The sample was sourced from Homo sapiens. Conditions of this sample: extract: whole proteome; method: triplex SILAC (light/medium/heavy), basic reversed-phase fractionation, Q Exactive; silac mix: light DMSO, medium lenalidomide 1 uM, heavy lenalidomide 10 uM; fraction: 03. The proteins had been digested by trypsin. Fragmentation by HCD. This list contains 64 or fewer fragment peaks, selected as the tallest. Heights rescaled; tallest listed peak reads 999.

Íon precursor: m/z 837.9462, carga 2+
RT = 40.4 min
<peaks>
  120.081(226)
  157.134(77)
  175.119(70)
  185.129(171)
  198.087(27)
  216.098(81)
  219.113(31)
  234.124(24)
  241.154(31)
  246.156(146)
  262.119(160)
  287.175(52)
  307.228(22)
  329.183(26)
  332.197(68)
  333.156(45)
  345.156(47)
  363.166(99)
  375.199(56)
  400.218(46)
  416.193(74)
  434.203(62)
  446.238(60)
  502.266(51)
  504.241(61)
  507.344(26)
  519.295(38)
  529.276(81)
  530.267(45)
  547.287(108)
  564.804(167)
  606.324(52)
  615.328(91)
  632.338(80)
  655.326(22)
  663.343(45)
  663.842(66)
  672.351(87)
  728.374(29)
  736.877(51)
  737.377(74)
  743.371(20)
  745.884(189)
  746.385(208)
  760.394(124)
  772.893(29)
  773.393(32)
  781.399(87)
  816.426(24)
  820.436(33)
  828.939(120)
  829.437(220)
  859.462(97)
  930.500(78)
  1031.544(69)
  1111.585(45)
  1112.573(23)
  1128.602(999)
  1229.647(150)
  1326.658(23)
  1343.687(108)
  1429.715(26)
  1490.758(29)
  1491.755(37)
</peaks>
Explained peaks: 175.119 -> y1 +R | 246.156 -> y2 +A | 375.199 -> y3 +E | 504.241 -> y4 +E | 632.338 -> y5 +K | 760.394 -> y6 +Q | 859.462 -> y7 +V | 930.500 -> y8 +A | 1031.544 -> y9 +T | 1128.602 -> y10 +P | 564.804 -> y10^2 | 1229.647 -> y11 +T | 615.328 -> y11^2 | 1343.687 -> y12 +N | 672.351 -> y12^2 | 1490.758 -> y13 +F | 745.884 -> y13^2 | 781.399 -> y14^2 +A | 185.129 -> b2 +IA | 332.197 -> b3 +F | 446.238 -> b4 +N | 547.287 -> b5 +T | 816.426 -> b8 +PTA | 743.371 -> y6-NH3 | 1111.585 -> y10-NH3 | 606.324 -> y11-H2O^2 | 1326.658 -> y12-NH3 | 663.343 -> y12-H2O^2 | 663.842 -> y12-NH3^2 | 736.877 -> y13-H2O^2 | 737.377 -> y13-NH3^2 | 772.893 -> y14-NH3^2 | 529.276 -> b5-H2O | 157.134 -> a2 | 519.295 -> a5 | 828.939 -> precursor-H2O^2 | 829.437 -> precursor-NH3^2 | 198.087 -> int NT-H2O | 216.098 -> int NT | 219.113 -> int AF | 234.124 -> int FN-CO | 262.119 -> int FN | 333.156 -> int AFN | 345.156 -> int FNT-H2O | 363.166 -> int FNT | 400.218 -> int TAVQ | 434.203 -> int AFNT | 120.081 -> imm F | 746.385 -> y13^2 iso1 | 773.393 -> y14-NH3^2 iso1 | 1491.755 -> y13 iso1
ID: IAFNTPTAVQKEEAR
Reliability: near certain, 99%
Modifications: none; Elemental formula: C73H119N21O24; Calculated mass: 1673.8737 Da; Matched intensity: 92%; Backbone bonds with an ion: 14 of 14; Source protein: Integral membrane protein 2A (ITM2A, O43736); Residues: 4-18; Taxon: Homo sapiens; Precursor neutral mass: 1673.878 Da; Residues whose order the peaks leave open: none